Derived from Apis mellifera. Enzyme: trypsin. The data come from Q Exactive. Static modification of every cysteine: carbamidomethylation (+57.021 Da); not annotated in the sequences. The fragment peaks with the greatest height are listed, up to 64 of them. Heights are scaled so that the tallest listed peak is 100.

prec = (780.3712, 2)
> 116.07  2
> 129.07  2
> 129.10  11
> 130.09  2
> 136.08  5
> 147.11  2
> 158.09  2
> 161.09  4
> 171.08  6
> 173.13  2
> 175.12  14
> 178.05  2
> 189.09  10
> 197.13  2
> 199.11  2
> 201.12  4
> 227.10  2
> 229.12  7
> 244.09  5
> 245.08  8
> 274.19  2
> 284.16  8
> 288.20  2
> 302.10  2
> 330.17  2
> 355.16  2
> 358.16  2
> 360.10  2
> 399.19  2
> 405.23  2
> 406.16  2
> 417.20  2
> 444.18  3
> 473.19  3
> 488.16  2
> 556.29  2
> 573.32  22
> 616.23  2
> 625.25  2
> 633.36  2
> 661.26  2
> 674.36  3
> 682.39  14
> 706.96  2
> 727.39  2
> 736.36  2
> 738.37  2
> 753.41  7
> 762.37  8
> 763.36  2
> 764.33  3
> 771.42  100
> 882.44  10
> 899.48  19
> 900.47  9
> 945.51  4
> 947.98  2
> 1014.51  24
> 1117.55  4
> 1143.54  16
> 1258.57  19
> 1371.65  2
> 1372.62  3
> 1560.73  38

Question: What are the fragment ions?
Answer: y(1) 175.12; y(2) 274.19; y(3) 405.23; y(5) 573.32; y(6) 674.36; y(7) 771.42; y(8) 899.48; y(9) 1014.51; y(10) 1143.54; y(11) 1258.57; y(12) 1371.65; b(2) 189.09; b(4) 417.20; b(6) 661.26; y(1)-NH3 158.09; y(5)-NH3 556.29; y(7)-H2O 753.41; y(8)-NH3 882.44; b(2)-H2O 171.08; b(3)-H2O 284.16; b(4)-H2O 399.19; a(2) 161.09; internal-PT 199.11; internal-LD-CO 201.12; internal-LD 229.12; internal-DQ 244.09; internal-DE 245.08; internal-TLD 330.17; internal-LDE 358.16; internal-DED 360.10; internal-LDED 473.19; internal-DEDQ 488.16

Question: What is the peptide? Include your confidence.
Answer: STLDEDQPTPAMVR 99%